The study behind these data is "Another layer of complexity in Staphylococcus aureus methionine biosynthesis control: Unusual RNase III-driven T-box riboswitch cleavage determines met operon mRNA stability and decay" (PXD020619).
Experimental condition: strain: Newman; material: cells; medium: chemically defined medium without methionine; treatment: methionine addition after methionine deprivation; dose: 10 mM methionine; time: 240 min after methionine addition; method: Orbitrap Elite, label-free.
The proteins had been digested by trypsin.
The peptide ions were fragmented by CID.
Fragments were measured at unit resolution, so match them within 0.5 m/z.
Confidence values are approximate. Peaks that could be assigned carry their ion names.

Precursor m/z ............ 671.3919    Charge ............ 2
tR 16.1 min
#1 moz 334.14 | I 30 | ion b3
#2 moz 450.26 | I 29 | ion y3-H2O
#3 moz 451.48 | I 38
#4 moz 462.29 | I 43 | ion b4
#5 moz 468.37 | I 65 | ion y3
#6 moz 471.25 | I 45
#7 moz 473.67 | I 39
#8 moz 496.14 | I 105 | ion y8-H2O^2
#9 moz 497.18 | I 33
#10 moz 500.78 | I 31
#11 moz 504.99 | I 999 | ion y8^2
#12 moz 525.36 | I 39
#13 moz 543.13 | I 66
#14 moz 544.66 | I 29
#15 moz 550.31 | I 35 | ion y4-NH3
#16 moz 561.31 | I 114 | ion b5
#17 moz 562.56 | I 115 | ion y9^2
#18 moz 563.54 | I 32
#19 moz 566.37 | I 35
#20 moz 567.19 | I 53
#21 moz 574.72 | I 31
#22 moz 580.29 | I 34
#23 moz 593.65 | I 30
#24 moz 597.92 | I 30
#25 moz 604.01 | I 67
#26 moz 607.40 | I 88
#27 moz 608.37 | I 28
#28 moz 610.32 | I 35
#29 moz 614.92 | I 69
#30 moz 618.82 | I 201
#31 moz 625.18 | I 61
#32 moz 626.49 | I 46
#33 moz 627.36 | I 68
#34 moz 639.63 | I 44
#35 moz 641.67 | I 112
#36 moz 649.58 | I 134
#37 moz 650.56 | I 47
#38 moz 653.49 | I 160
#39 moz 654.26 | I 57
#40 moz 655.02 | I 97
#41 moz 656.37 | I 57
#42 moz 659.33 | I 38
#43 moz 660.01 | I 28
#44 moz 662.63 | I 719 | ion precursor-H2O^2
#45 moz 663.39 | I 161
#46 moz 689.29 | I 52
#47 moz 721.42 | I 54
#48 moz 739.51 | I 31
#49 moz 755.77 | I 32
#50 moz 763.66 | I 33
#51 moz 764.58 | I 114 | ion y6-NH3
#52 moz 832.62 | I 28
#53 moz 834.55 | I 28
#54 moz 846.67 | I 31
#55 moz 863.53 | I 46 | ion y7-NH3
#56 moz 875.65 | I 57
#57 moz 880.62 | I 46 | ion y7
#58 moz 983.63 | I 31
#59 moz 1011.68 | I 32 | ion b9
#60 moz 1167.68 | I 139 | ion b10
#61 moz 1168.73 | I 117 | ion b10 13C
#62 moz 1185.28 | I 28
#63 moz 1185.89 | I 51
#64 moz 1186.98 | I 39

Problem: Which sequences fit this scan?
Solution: FADKVTIVHRR
Match probability: 99%

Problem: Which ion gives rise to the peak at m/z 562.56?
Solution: The peak at m/z 562.56 comes from y9^2, that is, the last 9 residues (DKVTIVHRR), charge 2+.

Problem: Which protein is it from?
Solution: Thioredoxin reductase (trxB, P66010), residues 166 to 176.